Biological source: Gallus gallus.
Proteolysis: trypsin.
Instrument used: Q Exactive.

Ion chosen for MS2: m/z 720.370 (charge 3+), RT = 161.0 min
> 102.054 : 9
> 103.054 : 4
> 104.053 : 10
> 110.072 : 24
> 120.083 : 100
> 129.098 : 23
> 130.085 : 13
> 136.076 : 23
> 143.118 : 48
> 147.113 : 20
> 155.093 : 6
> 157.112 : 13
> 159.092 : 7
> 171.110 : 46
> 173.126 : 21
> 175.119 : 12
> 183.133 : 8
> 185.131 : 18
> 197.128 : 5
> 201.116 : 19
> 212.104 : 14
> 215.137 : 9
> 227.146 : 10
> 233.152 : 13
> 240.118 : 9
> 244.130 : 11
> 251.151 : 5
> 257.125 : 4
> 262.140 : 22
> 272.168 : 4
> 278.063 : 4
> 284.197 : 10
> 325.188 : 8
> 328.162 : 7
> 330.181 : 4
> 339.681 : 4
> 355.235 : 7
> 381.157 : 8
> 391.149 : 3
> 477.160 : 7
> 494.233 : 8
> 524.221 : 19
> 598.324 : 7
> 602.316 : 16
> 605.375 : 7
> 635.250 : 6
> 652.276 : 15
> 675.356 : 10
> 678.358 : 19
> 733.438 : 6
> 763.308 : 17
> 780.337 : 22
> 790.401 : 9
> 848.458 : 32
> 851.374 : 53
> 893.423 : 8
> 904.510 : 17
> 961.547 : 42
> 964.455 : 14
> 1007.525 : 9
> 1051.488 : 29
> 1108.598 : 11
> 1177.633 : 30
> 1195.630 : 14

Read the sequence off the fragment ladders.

Since the precursor at m/z 720.370 has charge 3+, its neutral mass is 2158.088 Da.

From a start of water plus a proton (19.018), the y ions read from the C-terminal end:
y1 147.113: +128.095 = K
y2 262.140: +115.027 = D
y4 524.221: +262.081 = a gap that could be C(+45.99) + L/I, or D + F, or D + M(+15.99), or M + M
y5 652.276: +128.055 = Q
y6 780.337: +128.061 = Q
y7 851.374: +71.037 = A
y8 964.455: +113.081 = L/I
y9 1051.488: +87.033 = S
Delta mass, final y ion to intact peptide (MH+): 1107.61 = an open gap

b ions: N-terminus first, starting mass one proton (1.007):
b2 171.110: +170.103 = a gap that could be A + V, or G + L/I
b3 284.197: +113.087 = L/I
b4 355.235: +71.038 = A
b6 605.375: +250.140 = a gap that could be H + L/I
b7 733.438: +128.063 = Q
b8 848.458: +115.020 = D
b9 961.547: +113.089 = L/I
b10 1108.598: +147.051 = F
b11 1195.630: +87.032 = S

Reading, N- to C-terminus: <170.103>LA<250.140>QDLFSLAQQ<262.081>DK (unresolved stretches are given as masses). I and L are not distinguished.

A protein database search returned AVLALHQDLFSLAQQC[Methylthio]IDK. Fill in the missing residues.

The gap of 170.103 is AV, calculated 170.106.
The gap of 250.140 is LH, calculated 250.143.
The gap of 262.081 is C[Methylthio]I, calculated 262.081.
The whole peptide comes to 2158.091 Da, against 2158.088 measured.

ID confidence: 99%
Peak annotations: y1 = 147.113; y2 = 262.140; y4 = 524.221; y5 = 652.276; y6 = 780.337; y7 = 851.374; y8 = 964.455; y9 = 1051.488; b2 = 171.110; b3 = 284.197; b4 = 355.235; b6 = 605.375; b7 = 733.438; b8 = 848.458; b9 = 961.547; b10 = 1108.598; b11 = 1195.630; b11 2+ = 598.324; y1-NH3 = 130.085; y2-H2O = 244.130; y5-NH3 = 635.250; y6-NH3 = 763.308; b11-H2O = 1177.633; a2 = 143.118; internal LH = 251.151; internal QQ = 257.125; internal QC[Methylthio] = 278.063; internal AQQ = 328.162; internal QC[Methylthio]I = 391.149; internal AQQC[Methylthio] = 477.160; internal LHQD = 494.233; Imm-H = 110.072; Imm-F = 120.083